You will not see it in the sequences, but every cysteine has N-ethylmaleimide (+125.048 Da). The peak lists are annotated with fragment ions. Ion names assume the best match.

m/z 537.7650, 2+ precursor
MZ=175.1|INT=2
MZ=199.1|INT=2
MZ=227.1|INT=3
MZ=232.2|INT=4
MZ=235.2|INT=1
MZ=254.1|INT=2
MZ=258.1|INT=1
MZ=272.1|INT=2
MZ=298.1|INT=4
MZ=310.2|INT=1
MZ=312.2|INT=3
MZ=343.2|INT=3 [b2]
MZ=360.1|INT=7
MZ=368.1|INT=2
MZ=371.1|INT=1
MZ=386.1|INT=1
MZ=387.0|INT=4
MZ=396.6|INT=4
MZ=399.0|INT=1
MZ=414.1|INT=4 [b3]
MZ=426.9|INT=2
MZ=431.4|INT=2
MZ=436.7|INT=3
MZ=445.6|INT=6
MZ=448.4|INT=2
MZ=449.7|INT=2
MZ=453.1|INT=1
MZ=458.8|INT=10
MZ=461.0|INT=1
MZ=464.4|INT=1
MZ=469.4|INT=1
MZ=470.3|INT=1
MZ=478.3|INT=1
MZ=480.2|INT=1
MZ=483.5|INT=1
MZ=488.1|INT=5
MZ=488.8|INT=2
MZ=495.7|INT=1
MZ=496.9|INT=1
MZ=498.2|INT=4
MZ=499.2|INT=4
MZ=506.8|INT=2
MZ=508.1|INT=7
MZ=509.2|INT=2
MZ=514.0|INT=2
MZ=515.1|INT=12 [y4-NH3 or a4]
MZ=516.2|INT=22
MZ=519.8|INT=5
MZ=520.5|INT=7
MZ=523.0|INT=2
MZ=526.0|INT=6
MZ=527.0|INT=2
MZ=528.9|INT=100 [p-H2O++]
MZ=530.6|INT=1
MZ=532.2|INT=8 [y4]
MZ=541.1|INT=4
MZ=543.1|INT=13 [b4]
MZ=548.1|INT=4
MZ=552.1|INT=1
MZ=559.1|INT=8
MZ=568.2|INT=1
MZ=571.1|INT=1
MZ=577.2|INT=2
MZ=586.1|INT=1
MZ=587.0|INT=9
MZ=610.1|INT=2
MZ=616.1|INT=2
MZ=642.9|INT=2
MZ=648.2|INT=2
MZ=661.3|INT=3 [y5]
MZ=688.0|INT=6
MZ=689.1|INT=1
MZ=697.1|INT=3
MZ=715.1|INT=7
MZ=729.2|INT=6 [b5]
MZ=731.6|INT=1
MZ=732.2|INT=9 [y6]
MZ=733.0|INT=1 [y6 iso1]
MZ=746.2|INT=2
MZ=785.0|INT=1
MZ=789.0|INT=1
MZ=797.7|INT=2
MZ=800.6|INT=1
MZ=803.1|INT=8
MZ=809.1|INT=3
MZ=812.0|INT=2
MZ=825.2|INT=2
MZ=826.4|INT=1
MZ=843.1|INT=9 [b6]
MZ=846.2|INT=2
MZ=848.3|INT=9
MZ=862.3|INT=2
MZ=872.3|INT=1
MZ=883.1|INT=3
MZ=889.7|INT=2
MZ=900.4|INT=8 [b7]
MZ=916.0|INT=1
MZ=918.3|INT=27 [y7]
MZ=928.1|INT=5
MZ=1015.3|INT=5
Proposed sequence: RWAEWNGR - 99%
Modifications: none
Chemical formula: C48H67N17O12
Theoretical neutral mass: 1073.5155 Da
Mass error: -0.1 ppm
Explained intensity: 43%
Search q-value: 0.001
Observed mass: 1073.515 Da
Residues the ladder does not order: none

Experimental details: Digestion was done with trypsin. Spectra were acquired by CID fragmentation; the instrument was Orbitrap Fusion Lumos. Fragments were measured at unit resolution, so match them within 0.5 m/z.